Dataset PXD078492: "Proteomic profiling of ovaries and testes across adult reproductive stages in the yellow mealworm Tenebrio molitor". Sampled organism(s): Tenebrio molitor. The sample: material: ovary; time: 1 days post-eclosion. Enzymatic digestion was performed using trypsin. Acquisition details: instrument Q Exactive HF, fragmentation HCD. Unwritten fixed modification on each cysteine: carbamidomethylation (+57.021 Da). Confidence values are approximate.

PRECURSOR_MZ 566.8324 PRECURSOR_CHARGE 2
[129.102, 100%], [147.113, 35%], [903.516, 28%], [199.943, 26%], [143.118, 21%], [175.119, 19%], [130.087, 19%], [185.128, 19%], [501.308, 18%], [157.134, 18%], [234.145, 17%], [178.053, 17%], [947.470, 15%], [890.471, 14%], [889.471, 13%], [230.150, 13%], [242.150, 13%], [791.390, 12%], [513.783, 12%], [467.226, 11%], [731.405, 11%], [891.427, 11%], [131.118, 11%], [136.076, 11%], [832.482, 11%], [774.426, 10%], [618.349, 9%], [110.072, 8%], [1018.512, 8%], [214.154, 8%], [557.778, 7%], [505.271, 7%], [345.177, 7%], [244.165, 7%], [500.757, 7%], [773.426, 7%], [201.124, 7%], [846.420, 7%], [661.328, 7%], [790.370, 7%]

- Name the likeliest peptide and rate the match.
  1. TKATIAALESK (confident, 99%)

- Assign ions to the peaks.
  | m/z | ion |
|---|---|
| 129.102 | y1-H2O |
| 147.113 | y1 |
| 903.516 | y9 |
| 130.087 | y1-NH3 |
| 234.145 | y2 |
| 230.150 | b2 |
| 832.482 | y8 |
| 618.349 | y6 |
| 345.177 | y3-H2O |

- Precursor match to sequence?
  We calculate m/z 566.8322, so the error is +0.3 ppm.

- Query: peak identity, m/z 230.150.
  m/z 230.150 = b2; the first 2 residues (TK), charge 1+.

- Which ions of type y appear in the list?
  y1, y2, y6, y8 and y9.

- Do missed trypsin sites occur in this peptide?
  Cleavage was missed after K2, for a total of 1.